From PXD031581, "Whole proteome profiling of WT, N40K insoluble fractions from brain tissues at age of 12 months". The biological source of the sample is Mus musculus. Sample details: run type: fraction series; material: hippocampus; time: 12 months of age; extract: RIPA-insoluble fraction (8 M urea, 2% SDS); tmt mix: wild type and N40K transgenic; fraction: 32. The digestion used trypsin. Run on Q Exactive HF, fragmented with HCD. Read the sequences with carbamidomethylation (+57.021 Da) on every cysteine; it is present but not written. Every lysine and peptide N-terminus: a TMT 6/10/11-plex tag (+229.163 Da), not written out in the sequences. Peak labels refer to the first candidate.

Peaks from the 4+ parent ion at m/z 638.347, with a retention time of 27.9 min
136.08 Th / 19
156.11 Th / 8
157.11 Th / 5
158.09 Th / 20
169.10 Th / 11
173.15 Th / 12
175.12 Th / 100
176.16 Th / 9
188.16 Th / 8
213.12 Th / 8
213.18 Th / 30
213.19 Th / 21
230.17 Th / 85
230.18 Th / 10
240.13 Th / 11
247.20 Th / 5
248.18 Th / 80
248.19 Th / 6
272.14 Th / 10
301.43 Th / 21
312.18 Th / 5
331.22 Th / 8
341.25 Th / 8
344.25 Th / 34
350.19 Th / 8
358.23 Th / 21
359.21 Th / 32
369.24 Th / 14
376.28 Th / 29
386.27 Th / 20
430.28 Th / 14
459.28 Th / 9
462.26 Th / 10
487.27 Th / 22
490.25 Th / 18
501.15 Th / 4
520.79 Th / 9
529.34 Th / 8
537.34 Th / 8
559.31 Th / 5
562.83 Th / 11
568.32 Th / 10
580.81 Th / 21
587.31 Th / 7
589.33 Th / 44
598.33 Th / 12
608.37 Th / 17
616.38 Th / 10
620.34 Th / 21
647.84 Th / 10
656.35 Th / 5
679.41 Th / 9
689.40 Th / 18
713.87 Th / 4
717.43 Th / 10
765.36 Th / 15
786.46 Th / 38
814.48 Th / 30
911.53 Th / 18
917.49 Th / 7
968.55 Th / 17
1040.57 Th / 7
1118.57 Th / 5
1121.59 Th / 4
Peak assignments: {"175.12": "y1", "430.28": "y4", "529.34": "y5", "616.38": "y6", "717.43": "y7", "359.21": "y7 2+", "814.48": "y8", "911.53": "y9", "968.55": "y10", "562.83": "y11 2+", "620.34": "y12 2+", "386.27": "b1", "1040.57": "b9", "520.79": "b9 2+", "656.35": "b11 2+", "713.87": "b12 2+", "157.11": "y1-H2O", "158.09": "y1-NH3", "537.34": "b3-NH3", "608.37": "b4-NH3", "679.41": "b5-NH3", "647.84": "b11-NH3 2+", "240.13": "int(PAA)", "230.17": "whole tag"}
Proposed peptide: RPAAAASADRDDRGPPTSVAALR (0.99)
PTMs: only the fixed ones | Monoisotopic mass: 2549.3625 Da | Share of listed intensity explained: 43% | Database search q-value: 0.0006 | Source protein: Breakpoint cluster region protein (Bcr, Q6PAJ1) | Location: 133-155 | Precursor neutral mass: 2549.359 Da | Order not shown by the fragments: P2-D9, R10-D11, A20-L22